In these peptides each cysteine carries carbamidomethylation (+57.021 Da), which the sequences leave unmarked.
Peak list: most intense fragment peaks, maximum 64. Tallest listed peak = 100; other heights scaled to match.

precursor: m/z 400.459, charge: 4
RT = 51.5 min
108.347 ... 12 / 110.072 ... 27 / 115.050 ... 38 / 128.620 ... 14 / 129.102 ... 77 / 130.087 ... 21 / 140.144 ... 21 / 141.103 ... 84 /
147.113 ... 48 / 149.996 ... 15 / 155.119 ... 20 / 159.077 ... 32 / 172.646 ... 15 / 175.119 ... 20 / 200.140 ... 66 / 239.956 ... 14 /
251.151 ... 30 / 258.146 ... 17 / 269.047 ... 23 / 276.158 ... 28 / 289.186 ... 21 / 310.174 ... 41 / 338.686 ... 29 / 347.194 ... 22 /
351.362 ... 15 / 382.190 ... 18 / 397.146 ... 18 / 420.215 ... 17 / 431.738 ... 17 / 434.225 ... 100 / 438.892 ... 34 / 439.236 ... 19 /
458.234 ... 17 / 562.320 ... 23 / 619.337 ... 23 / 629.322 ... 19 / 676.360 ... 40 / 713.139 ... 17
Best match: NIIHGSDSVK(gg)SAEK
Assignment confidence: 0.90
Not ruled out: none close
Chemical formula: C66H111N21O25; Monoisotopic mass: 1597.8060 Da; Precursor neutral mass: 1597.807 Da
Identified fragments: 110.072 = imm H; 129.102 = y1-H2O; 130.087 = y1-NH3; 147.113 = y1; 200.140 = a2; 258.146 = y2-H2O; 276.158 = y2; 338.686 = y5++; 347.194 = y3; 397.146 = int. HGSD; 431.738 = y7++; 434.225 = y4; 676.360 = y5

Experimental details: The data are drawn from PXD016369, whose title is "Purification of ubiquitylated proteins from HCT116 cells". Species: Homo sapiens. The sample: strain: HCT116; material: cells; health: colon carcinoma; treatment: untreated; dose: 0 M; time: 0 min; extract: di-Gly peptide enrichment of TUBE-captured ubiquitylated proteins. The peptides result from digestion with trypsin. Which instrument? Q Exactive.